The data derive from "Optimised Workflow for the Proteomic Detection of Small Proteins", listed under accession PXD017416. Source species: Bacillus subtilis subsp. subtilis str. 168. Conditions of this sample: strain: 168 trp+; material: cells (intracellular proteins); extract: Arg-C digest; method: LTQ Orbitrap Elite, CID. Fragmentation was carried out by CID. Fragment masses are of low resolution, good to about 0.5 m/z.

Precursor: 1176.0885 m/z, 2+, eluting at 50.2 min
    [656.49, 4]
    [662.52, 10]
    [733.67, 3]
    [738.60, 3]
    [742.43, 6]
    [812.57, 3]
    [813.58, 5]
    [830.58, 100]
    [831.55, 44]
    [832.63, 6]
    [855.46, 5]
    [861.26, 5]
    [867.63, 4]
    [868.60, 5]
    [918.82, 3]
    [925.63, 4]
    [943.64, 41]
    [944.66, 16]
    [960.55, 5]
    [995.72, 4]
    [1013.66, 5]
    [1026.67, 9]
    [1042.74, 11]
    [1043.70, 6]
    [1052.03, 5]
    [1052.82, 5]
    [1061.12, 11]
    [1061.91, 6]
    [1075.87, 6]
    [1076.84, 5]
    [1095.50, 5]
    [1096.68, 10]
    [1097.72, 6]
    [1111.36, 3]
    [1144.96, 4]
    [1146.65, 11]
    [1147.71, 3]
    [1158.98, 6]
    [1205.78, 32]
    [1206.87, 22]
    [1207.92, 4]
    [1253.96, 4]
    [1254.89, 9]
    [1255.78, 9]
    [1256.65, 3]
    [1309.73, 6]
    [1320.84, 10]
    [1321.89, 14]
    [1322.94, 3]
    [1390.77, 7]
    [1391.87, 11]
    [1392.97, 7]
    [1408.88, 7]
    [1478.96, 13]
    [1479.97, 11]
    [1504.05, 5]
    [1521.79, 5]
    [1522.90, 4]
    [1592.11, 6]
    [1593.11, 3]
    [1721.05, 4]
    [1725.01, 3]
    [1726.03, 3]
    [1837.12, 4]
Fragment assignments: 662.52 (y5) | 733.67 (y6) | 830.58 (y7) | 943.64 (y8) | 1042.74 (y9) | 1205.78 (y10) | 1320.84 (y11) | 1391.87 (y12) | 1478.96 (y13) | 1592.11 (y14) | 1721.05 (y15) | 861.26 (y15(2+)) | 1026.67 (y18(2+)) | 960.55 (b9) | 1146.65 (b11) | 1309.73 (b12) | 1408.88 (b13) | 1521.79 (b14) | 812.57 (y7-H2O) | 813.58 (y7-NH3) | 925.63 (y8-H2O) | 742.43 (b7-H2O) | 855.46 (b8-H2O) | 1013.66 (b10-H2O) | 1390.77 (b13-H2O) | 831.55 (y7 isotope) | 944.66 (y8 isotope) | 1043.70 (y9 isotope) | 1147.71 (b11 isotope) | 1206.87 (y10 isotope) | 1392.97 (y12 isotope) | 1479.97 (y13 isotope) | 1522.90 (b14 isotope) | 1593.11 (y14 isotope)
Peptide: SLVSEDELSADYVIPAPFDKR
ID confidence: 99%
Molecular formula: C105H163N25O36
Monoisotopic mass: 2350.1693 Da
Error: -2.9 ppm
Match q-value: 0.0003
Cleavage: one end was not made by the enzyme